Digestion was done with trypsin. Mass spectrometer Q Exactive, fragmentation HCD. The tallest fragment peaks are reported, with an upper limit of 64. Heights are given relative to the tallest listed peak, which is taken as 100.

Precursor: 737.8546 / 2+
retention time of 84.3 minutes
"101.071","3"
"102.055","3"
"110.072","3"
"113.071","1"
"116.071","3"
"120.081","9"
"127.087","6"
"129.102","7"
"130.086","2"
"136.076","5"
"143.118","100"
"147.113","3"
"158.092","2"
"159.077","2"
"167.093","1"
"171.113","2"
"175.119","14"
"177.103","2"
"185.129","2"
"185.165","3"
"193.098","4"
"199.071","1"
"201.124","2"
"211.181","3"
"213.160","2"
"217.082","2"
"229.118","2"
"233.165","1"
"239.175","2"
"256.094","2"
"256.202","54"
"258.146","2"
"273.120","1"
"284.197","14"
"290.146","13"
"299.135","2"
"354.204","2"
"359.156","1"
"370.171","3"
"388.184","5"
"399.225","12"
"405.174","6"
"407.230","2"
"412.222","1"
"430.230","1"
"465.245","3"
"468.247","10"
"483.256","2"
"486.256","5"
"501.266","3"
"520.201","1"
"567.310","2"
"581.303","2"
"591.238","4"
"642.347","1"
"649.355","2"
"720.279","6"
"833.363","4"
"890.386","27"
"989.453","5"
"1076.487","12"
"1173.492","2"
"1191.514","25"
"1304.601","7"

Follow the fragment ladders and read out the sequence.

The 2+ precursor ion, m/z 737.8546, has neutral mass 1473.695 Da.

y series, C-terminal residue first, counted from water plus a proton (19.018):
y1 175.119: +156.101 = R
y2 290.146: +115.027 = D
y3 405.174: +115.028 = D
y4 520.201: +115.027 = D
y5 591.238: +71.037 = A
y6 720.279: +129.041 = E
y7 833.363: +113.084 = L/I
y8 890.386: +57.023 = G
y9 989.453: +99.067 = V
y10 1076.487: +87.034 = S
y11 1191.514: +115.027 = D
y12 1304.601: +113.087 = L/I
From the end of the y ladder to the whole peptide (MH+): 170.10 = L/I with the terminal +57.02

The b ladder begins at 1.007 (a proton) and is read from the N-terminus:
b1 171.113: +170.106 = L/I with the terminal +57.02
b2 284.197: +113.084 = L/I
b3 399.225: +115.028 = D
b4 486.256: +87.031 = S
b(n) 642.347: +156.091 = a gap that may be R, or G + V (this step gives no order)

Assigned peptide [+57.0215]-ILDSVGIEADDDR, theoretical mass 1473.695 Da. The mass differences alone cannot distinguish L from I.

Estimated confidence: 85%
Fragment ions:
ion	m/z
a1	143.12
a2	256.20
y8	890.39
y11	1191.51
b2	284.20
y1	175.12
y2	290.15
y10	1076.49
b3	399.23
b4-18	468.25
y12	1304.60
y6	720.28
y3	405.17
y9	989.45
b4	486.26
y7	833.36
y5	591.24
E immonium	102.06
b5-18	567.31
y1-17	158.09
int LD-28	201.12
b1	171.11
int LD	229.12
b6	642.35
int DSVG	359.16
y4	520.20
y2-17	273.12